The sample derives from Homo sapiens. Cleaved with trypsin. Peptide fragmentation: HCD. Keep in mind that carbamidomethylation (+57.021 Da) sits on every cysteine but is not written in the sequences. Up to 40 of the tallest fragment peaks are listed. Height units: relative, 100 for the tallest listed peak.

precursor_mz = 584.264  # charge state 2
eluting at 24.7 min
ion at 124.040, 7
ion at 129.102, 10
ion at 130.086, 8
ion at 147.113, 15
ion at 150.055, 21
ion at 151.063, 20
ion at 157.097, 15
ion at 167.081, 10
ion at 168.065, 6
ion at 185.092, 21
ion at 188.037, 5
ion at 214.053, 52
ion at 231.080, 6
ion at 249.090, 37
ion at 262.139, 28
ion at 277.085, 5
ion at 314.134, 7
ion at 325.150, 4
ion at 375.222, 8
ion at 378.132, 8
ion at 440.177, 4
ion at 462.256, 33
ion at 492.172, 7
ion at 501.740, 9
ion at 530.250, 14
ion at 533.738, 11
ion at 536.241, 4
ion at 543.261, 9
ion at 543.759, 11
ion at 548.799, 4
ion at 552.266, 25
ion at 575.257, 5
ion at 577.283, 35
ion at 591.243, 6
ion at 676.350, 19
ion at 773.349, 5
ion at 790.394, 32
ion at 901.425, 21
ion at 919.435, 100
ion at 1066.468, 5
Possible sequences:
  TM[Oxidation]ENVDSLDK | firm, 99%
Modifications: oxidation on M2
Matched intensity: 71%
From protein: Paired amphipathic helix protein Sin3a (SIN3A, Q96ST3)
Order taken from the database: none
Assigned peaks:
  919.435 y8
  249.090 b2
  577.283 y5
  462.256 y4
  790.394 y7
  262.139 y2
  552.266 p-CH4SO²⁺
  901.425 y8-H2O
  185.092 b2-CH4SO
  676.350 y6
  147.113 y1
  533.738 y9²⁺
  129.102 y1-H2O
  501.740 y9-CH4SO²⁺
  130.086 y1-NH3
  375.222 y3
  378.132 b3
  314.134 b3-CH4SO
  492.172 b4
  231.080 b2-H2O
  591.243 b5
  575.257 p-H2O²⁺
  277.085 internal M[Oxidation]E
  1066.468 y9